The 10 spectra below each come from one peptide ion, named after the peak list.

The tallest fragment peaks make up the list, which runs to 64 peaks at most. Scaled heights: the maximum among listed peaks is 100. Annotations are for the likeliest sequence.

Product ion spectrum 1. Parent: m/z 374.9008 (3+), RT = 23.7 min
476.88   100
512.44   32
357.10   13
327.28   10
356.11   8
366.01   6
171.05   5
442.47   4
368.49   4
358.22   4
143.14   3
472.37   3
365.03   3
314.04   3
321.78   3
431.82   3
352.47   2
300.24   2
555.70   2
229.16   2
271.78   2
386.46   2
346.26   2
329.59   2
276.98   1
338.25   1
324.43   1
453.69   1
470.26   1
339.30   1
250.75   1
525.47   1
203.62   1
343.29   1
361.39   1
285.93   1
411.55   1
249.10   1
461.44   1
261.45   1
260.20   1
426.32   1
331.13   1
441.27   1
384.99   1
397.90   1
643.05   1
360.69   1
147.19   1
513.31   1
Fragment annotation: a2 at 143.14, b2 at 171.05, y6²⁺ or a4 at 327.28, y3 at 357.10, y3 isotope at 358.22, y9²⁺ at 476.88, y10²⁺ at 512.44
Best candidate: VAAIDPAKPIK (near certain)
Modified residues: none; Formula: C52H91N13O14; Measured neutral mass: 1121.681 Da; Order taken from the database: A3-K8, P9-K11

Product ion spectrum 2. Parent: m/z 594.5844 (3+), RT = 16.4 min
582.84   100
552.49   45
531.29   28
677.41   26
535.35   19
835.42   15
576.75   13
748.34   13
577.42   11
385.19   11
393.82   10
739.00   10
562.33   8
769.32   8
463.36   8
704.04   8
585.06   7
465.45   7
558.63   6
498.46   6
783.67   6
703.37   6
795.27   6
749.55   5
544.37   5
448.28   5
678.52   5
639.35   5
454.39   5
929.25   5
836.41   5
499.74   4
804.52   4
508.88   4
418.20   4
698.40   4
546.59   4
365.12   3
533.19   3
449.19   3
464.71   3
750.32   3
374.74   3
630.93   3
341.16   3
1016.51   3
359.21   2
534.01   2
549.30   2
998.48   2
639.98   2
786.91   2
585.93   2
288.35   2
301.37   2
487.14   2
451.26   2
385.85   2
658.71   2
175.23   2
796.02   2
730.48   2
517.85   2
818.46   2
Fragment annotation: y1 at 175.23, y2 at 288.35, b7-H2O²⁺ at 385.19, y7²⁺ at 418.20, y3 at 448.28, y8²⁺ at 498.46, y4 at 562.33, y11²⁺ at 639.35, y5 at 677.41, y5 isotope at 678.52, b6-H2O at 698.40, y12²⁺ at 703.37, b13-H2O²⁺ at 739.00, y6 at 748.34, b7-H2O at 769.32, b14²⁺ at 804.52, y7 at 835.42, y7 isotope at 836.41
Best candidate: ESC[+57.0215]KPNAC[+57.0215]SADNC[+57.0215]LR (near certain)
Modified residues: carbamidomethylation on C3, carbamidomethylation on C8 and carbamidomethylation on C13; Formula: C67H112N24O27S3; Measured neutral mass: 1780.731 Da; Order taken from the database: E1-C3, P5-A7

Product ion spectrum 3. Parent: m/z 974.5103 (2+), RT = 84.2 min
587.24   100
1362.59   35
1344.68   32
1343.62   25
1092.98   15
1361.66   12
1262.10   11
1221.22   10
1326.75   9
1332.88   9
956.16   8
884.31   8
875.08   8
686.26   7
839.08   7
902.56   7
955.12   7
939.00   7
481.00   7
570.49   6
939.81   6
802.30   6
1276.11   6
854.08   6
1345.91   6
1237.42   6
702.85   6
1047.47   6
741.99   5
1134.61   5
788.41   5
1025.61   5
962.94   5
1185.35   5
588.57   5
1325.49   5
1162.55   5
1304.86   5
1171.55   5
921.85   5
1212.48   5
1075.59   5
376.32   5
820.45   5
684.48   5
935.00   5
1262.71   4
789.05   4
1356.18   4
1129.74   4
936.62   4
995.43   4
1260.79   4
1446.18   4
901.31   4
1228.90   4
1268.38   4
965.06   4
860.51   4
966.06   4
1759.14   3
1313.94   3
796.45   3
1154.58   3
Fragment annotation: y4 at 376.32, y6 at 587.24, y7 at 686.26, b9-H2O at 802.30, b9 at 820.45, y17²⁺ at 839.08, y9 at 901.31, b11 at 1047.47, b13 at 1262.71, y13 at 1332.88, b14-H2O at 1343.62, b14-NH3 at 1344.68, b14 at 1361.66
Best candidate: TVAGSSLGFNINTVPNTGAK (very likely)
Modified residues: none; Formula: C84H138N24O29; Measured neutral mass: 1947.006 Da; Order taken from the database: T1-A3, G4-L7, G8-F9, N10-I11, N12-T13, P15-N16, T17-K20

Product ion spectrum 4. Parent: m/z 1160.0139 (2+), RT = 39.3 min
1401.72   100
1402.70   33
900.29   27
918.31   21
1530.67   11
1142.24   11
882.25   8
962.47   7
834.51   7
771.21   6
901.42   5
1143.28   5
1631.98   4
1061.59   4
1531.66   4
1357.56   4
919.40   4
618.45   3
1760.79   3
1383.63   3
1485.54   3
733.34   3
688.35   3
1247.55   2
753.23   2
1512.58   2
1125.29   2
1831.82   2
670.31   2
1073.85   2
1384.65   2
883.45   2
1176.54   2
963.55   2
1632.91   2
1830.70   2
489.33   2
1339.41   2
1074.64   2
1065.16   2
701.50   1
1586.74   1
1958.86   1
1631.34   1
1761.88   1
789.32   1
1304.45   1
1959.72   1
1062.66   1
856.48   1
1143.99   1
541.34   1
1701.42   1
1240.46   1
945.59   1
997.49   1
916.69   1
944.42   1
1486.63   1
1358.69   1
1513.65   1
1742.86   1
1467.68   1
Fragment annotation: y4 at 618.45, b6-H2O at 670.31, b6 at 688.35, y5 at 733.34, b7-H2O at 771.21, y6 at 834.51, b8-H2O at 900.29, b8-H2O isotope at 901.42, b8 at 918.31, b8 isotope at 919.40, y7 at 962.47, y7 isotope at 963.55, y8 at 1061.59, y8 isotope at 1062.66, y18²⁺ at 1073.85, y10 at 1247.55, b13 at 1357.56, b13 isotope at 1358.69, y12-H2O at 1383.63, y12 at 1401.72, y12 isotope at 1402.70, b14 at 1485.54, b14 isotope at 1486.63, y13-H2O at 1512.58, y13 at 1530.67, y13 isotope at 1531.66, y14 at 1631.98, y14 isotope at 1632.91, y15 at 1760.79, y15 isotope at 1761.88
Best candidate: ATWEAETEPGADVQTDEQWR (near certain)
Modified residues: none; Formula: C99H143N27O38; Measured neutral mass: 2318.013 Da; Order taken from the database: A1-T2, W3-A5, P9-G10, A11-D12, E17-R20

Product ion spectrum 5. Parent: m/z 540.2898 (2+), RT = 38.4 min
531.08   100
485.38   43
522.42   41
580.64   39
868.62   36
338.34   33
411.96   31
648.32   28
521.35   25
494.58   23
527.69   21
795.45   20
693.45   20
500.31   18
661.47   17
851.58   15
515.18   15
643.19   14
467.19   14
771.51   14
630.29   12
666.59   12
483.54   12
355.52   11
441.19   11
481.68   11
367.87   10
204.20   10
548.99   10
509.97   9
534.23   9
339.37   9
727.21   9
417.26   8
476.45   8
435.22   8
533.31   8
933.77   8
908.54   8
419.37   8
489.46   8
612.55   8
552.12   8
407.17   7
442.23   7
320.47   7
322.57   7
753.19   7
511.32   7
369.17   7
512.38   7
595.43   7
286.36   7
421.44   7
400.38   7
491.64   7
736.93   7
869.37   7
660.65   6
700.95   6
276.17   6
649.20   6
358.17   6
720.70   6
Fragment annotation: b3 at 286.36, y2 at 338.34, b4-H2O at 369.17, y3 at 467.19, b5 at 500.31, prec-H2O²⁺ at 531.08, y4 at 580.64, b6-H2O at 595.43, y5 at 693.45, y7 at 851.58
Best candidate: LDGTILEYR (near certain)
Modified residues: none; Formula: C48H78N12O16; Measured neutral mass: 1078.565 Da; Order taken from the database: L1-D2, Y8-R9

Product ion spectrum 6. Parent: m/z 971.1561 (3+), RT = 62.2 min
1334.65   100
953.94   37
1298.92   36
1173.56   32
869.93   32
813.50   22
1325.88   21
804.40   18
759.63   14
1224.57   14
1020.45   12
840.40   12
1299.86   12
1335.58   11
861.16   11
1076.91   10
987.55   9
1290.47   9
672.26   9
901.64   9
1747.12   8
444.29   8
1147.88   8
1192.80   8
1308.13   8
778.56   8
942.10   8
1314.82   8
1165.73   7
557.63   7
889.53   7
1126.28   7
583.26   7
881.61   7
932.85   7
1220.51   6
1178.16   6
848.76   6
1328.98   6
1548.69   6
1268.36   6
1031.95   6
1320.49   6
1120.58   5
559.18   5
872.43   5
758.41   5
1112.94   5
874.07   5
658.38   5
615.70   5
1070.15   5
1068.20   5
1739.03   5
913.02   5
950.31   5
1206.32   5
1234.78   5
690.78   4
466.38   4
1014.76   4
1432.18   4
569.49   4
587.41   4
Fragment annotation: y4 at 444.29, y10²⁺ at 587.41, y6 at 672.26, y7 at 759.63, b16-H2O²⁺ at 804.40, b16²⁺ at 813.50, b17-H2O²⁺ at 861.16, b17²⁺ at 869.93, y8 at 872.43, y15²⁺ at 874.07, b18-H2O²⁺ at 953.94, y9 at 987.55, b19²⁺ at 1020.45, b20-H2O²⁺ at 1068.20, b20²⁺ at 1076.91, b21²⁺ at 1120.58, b12 at 1165.73, y10 at 1173.56, b22²⁺ at 1178.16, b23²⁺ at 1234.78, b24-H2O²⁺ at 1290.47, b24²⁺ at 1298.92, b25-H2O²⁺ at 1325.88, y24²⁺ at 1328.98, b25²⁺ at 1334.65, b17 at 1739.03, y15 at 1747.12
Best candidate: TGPHVGPAIDGYPVTYIWDISDLEAPK (very likely)
Modified residues: none; Formula: C135H199N31O41; Measured neutral mass: 2910.446 Da; Order taken from the database: T1-P3, H4-Y12, P13-Y16, P26-K27

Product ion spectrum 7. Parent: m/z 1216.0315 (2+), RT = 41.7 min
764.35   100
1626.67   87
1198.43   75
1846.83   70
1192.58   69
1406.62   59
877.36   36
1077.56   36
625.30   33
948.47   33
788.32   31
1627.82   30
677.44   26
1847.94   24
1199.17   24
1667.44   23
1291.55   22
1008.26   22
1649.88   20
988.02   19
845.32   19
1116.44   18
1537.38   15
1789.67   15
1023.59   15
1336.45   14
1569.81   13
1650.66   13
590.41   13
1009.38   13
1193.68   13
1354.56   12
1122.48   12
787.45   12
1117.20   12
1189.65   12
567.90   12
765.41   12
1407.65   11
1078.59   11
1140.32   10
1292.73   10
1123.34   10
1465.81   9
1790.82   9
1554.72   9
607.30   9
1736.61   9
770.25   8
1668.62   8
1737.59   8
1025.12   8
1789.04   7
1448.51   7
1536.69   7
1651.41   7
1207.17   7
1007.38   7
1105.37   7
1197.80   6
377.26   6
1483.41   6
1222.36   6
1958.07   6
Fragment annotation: y3 at 377.26, y5 at 590.41, b7-NH3 at 625.30, y6 at 677.44, y7 at 764.35, y7 isotope at 765.41, b8-H2O at 787.45, b8-NH3 at 788.32, b9-NH3 at 845.32, y8 at 877.36, y9 at 948.47, y18²⁺ at 988.02, b10-H2O at 1007.38, b10-NH3 at 1008.26, b10-NH3 isotope at 1009.38, y19²⁺ at 1023.59, y10 at 1077.56, y10 isotope at 1078.59, y21²⁺ at 1116.44, b11-H2O at 1122.48, b11-H2O isotope at 1123.34, b11 at 1140.32, y11 at 1192.58, y11 isotope at 1193.68, prec-H2O²⁺ at 1207.17, b12-NH3 at 1222.36, y12 at 1291.55, y12 isotope at 1292.73, b13-H2O at 1336.45, b13 at 1354.56, y13 at 1406.62, y13 isotope at 1407.65, b14 at 1483.41, b15-H2O at 1536.69, b15 at 1554.72, y14 at 1569.81, y15 at 1626.67, y15 isotope at 1627.82, y16 at 1789.67, y16 isotope at 1790.82, y17 at 1846.83, y17 isotope at 1847.94
Best candidate: QAGEAQGYGYDVDEALSSNVDDK (near certain)
Modified residues: none; Formula: C101H151N27O43; Measured neutral mass: 2430.048 Da; Order taken from the database: Q1-A2, G3-E4, N19-V20, D21-K23

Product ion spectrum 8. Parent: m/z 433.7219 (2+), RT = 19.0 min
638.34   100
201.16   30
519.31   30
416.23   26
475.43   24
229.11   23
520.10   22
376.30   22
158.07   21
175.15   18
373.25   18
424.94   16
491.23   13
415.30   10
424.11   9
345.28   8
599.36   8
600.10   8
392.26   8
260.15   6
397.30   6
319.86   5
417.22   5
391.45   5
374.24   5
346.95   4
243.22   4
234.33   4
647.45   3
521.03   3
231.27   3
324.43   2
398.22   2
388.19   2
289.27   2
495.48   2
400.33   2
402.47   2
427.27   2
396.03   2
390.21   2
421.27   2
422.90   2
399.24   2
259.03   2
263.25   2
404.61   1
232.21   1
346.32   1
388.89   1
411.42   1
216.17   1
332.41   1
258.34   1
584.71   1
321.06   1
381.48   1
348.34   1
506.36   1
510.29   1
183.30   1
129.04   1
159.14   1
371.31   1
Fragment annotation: y1-NH3 at 158.07, y1 at 175.15, a2 at 201.16, b2 at 229.11, y2 at 289.27, y5²⁺ at 319.86, y3 at 376.30, b3 at 392.26, prec-H2O²⁺ at 424.94, y4 at 475.43, b4 at 491.23, y5 at 638.34
Best candidate: DIYVSNR (very likely)
Modified residues: none; Formula: C37H59N11O13; Measured neutral mass: 865.429 Da; Order taken from the database: D1-I2

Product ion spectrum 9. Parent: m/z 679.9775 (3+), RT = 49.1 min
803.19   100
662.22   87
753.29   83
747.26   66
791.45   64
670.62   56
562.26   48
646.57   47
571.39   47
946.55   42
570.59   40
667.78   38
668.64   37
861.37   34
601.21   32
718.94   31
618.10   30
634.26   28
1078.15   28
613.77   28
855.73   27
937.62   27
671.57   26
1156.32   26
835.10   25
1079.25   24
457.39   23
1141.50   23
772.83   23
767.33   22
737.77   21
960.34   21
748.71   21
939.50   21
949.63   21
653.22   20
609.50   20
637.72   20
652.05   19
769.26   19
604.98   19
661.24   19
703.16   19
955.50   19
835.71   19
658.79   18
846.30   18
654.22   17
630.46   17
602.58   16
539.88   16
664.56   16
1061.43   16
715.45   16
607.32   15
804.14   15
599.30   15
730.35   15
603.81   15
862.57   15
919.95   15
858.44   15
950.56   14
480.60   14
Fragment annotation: b10²⁺ at 480.60, y9²⁺ at 539.88, y5 at 601.21, y11²⁺ at 618.10, b6 at 634.26, y12²⁺ at 646.57, y13²⁺ at 703.16, b7 at 747.26, b16²⁺ at 791.45, b9 at 861.37, b18²⁺ at 946.55, b10 at 960.34
Best candidate: FANDADIGGVENFSGSFYK (near certain)
Modified residues: none; Formula: C92H128N22O31; Measured neutral mass: 2036.911 Da; Order taken from the database: F1-D6, E11-S14, G15-S16, F17-Y18

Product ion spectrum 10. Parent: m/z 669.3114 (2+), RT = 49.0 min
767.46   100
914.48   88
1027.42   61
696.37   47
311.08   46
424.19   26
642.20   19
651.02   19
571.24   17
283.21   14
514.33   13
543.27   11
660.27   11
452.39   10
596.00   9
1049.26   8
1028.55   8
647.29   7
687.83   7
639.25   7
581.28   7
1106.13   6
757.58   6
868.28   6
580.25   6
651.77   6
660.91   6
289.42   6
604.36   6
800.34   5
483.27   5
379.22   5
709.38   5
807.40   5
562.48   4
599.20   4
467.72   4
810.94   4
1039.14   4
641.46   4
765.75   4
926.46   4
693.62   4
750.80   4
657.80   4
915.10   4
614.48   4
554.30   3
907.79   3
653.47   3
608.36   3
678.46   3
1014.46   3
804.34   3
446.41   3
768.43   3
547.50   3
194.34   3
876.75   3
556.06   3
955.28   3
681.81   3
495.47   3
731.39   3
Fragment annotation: a2 at 283.21, b2 at 311.08, b3 at 424.19, y4 at 452.39, y9²⁺ at 514.33, a4 at 543.27, b4 at 571.24, y5 at 581.28, y10²⁺ at 596.00, b5 at 642.20, prec-H2O²⁺ at 660.27, y6 at 696.37, y7 at 767.46, y7 isotope at 768.43, b7-H2O at 868.28, y8 at 914.48, y9 at 1027.42, y9 isotope at 1028.55, b8 at 1049.26
Best candidate: FYLFADEYGGR (near certain)
Modified residues: none; Formula: C64H84N14O18; Measured neutral mass: 1336.608 Da; Order taken from the database: G9-R11

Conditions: The sample comes from Verticillium longisporum. Supernatant proteins precipitated with TCA/acetone, separated by 12% SDS-PAGE, lanes cut into ten slices, in-gel trypsin digestion; C18 PepMap nano-LC with LTQ Velos Pro MS/MS; Proteome Discoverer Sequest/Mascot search, spectral counting. Sample conditions: strain: Vl43; material: culture supernatant (exoproteome); medium: simulated xylem medium; time: 4 days in test medium after 4 days pre-culture. Digest: trypsin. The peptide ions were fragmented by CID; the mass spectrometer was LTQ Orbitrap Velos. The fragment scans are low resolution (about ±0.5 m/z).